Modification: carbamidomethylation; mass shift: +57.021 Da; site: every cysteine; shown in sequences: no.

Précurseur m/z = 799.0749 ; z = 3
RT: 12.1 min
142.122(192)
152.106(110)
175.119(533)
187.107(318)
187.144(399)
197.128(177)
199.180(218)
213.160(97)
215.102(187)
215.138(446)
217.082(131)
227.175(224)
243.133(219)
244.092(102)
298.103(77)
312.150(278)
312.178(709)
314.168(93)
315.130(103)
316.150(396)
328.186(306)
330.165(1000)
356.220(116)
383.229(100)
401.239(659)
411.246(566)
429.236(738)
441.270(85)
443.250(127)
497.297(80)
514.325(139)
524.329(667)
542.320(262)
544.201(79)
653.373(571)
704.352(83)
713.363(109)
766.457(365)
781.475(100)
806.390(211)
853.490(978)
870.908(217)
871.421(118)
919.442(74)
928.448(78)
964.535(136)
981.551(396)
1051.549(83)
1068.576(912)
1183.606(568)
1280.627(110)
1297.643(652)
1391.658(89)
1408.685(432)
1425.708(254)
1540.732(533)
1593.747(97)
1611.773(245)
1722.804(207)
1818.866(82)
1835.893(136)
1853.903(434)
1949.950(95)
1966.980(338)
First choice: LTDVILEADQNDSQSLELVHR
Certainty: confident, 99%
Monoisotopic mass: 2394.2027 Da | Precursor mass error: +0.1 ppm | Cleavages seen: 19 of 20 | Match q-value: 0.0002 | Neutral mass: 2394.203 Da | Order taken from the database: L1-T2
Ions assigned:
175.119 y1
187.107 DV-CO internal
187.144 a2
197.128 b2-H2O
199.180 IL-CO internal
213.160 VI internal
215.102 DV internal
215.138 b2
217.082 TD internal
227.175 IL internal
243.133 LE internal
244.092 DQ internal
312.178 y2
314.168 LEA internal
315.130 ADQ internal
316.150 TDV internal
328.186 DVI internal
330.165 b3
356.220 ILE internal
401.239 a4
411.246 y3
429.236 b4
441.270 DVIL internal
443.250 SLEL internal
514.325 a5
524.329 y4
542.320 b5
653.373 y5
704.352 y12-H2O++
713.363 y12++
766.457 y6
806.390 y14++
853.490 y7
870.908 y15++
981.551 y8
1051.549 y9-NH3
1068.576 y9
1183.606 y10
1280.627 y11-NH3
1297.643 y11
1408.685 y12-NH3
1425.708 y12
1540.732 y13
1593.747 y14-H2O
1611.773 y14
1722.804 y15-H2O
1835.893 y16-H2O
1853.903 y16
1949.950 y17-NH3
1966.980 y17

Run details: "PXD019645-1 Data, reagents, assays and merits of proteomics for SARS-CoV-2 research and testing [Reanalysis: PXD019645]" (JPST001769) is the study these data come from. Enzyme: trypsin. Instrument | Orbitrap Fusion Lumos.